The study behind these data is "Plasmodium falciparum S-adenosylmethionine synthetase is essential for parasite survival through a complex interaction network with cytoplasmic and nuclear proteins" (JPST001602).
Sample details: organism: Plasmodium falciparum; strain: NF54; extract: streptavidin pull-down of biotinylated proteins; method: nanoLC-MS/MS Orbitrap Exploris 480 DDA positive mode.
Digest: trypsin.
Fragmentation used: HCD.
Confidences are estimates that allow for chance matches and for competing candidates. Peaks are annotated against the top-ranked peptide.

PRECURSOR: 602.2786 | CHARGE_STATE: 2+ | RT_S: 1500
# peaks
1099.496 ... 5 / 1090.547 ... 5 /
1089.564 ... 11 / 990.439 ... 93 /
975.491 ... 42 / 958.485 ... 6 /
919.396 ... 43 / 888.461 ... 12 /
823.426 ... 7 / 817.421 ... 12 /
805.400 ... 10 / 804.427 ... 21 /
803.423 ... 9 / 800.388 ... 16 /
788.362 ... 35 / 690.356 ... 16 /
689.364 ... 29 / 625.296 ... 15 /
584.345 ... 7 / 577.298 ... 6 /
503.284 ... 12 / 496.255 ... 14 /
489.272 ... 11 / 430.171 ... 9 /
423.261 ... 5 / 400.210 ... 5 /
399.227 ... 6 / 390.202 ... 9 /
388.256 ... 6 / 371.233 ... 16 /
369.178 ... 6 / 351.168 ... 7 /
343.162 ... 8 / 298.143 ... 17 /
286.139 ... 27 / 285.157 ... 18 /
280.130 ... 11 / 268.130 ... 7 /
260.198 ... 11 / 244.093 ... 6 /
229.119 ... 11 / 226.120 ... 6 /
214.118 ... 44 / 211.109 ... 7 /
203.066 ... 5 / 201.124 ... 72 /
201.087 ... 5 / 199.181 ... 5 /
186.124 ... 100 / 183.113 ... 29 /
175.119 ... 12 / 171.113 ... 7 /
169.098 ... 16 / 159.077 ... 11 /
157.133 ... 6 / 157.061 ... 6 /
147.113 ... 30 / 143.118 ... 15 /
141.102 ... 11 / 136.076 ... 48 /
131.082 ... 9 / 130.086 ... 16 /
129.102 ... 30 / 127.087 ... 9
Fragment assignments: 136.076 -> immonium Y, 175.119 -> y1, 186.124 -> a2, 214.118 -> b2, 268.130 -> b3-NH3, 285.157 -> b3, 496.255 -> y4, 625.296 -> y5, 788.362 -> y6, 919.396 -> y7, 990.439 -> y8
Proposed peptide: NVAMYESFSR - 99%
Elemental formula: C52H78N14O17S | Calculated monoisotopic mass: 1202.5390 Da | Mass error: +3.0 ppm | Bond coverage: 6 of 9 | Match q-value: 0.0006
Probable co-eluting peptide: EVSAQWDQLK/2 at m/z 602.31, with 147.113 -> y1, 229.119 -> b2, 260.198 -> y2, 388.256 -> y3, 503.284 -> y4, 689.364 -> y5, 817.421 -> y6, 888.461 -> y7, 975.491 -> y8